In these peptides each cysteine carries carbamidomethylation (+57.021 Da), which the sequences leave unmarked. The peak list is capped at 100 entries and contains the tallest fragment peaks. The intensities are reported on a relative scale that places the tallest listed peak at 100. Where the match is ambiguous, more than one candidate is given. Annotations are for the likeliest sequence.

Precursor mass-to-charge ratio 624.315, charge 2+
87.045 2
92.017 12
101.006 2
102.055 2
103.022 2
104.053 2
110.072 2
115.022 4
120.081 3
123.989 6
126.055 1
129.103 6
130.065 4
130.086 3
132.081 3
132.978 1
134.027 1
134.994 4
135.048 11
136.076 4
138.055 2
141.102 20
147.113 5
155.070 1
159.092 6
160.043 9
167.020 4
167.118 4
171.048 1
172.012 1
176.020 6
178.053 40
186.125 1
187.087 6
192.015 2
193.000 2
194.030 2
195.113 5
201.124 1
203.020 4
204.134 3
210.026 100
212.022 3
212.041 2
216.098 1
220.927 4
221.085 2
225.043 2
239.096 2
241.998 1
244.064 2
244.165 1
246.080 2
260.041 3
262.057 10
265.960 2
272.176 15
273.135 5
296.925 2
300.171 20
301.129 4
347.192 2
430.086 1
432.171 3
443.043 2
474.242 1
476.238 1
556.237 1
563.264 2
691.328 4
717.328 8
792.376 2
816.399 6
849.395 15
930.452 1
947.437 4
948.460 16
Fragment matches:
147.113 → y1+
347.192 → y3+
476.238 → y4+
563.264 → y5+
691.328 → y7+
792.376 → y8+
849.395 → y9+
948.460 → y10+
300.171 → b2+
129.103 → y1-H2O+
130.086 → y1-NH3+
930.452 → y10-H2O+
272.176 → a2+
216.098 → int GTG
102.055 → Imm-E
159.092 → Imm-W
Plausible peptides:
#1 LWVGTGASEAEK - 0.99
Molecular formula: C55H86N14O19; Monoisotopic mass: 1246.6194 Da; Bonds covered: 8 of 11; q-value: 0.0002; From protein: Gelsolin (GSN, P06396); Organism: Homo sapiens; Observed mass: 1246.615 Da; Termini: one end was not made by the enzyme; Order not shown by the fragments: L1-W2, G6-A7, A10-E11

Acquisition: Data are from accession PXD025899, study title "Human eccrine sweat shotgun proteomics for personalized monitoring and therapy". The sample under study is from Homo sapiens. Experimental condition: material: eccrine sweat; clinical group: healthy. The digest was prepared with trypsin. Tandem mass spectra were obtained on Q Exactive Plus. Fragments with a clear isotope pattern were recalculated as singly charged ions.